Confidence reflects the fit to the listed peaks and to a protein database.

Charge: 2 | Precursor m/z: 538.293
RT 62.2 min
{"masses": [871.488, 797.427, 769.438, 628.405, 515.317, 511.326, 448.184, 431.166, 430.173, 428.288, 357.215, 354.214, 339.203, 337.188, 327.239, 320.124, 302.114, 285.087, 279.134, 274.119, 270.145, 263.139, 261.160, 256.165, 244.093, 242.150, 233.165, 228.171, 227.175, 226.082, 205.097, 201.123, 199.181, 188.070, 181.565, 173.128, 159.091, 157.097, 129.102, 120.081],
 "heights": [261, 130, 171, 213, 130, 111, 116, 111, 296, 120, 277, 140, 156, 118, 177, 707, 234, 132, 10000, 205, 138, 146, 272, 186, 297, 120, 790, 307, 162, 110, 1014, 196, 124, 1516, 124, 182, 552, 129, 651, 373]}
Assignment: VKVTSIQDW (0.99)
Modifications: none; Matched intensity: 19%; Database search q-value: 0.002; Organism: Homo sapiens; Stretches of unproven order: V1-K2
Fragment ions: 159.091 immonium W, 205.097 y1, 228.171 b2, 302.114 y2-H2O, 320.124 y2, 327.239 b3, 428.288 b4, 430.173 y3-H2O, 448.184 y3, 515.317 b5, 628.405 b6, 871.488 b8

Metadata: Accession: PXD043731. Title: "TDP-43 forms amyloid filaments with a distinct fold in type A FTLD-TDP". The sample was sourced from Homo sapiens. The proteins underwent chymotrypsin digestion. Spectra were acquired by HCD fragmentation; the instrument was Orbitrap Eclipse.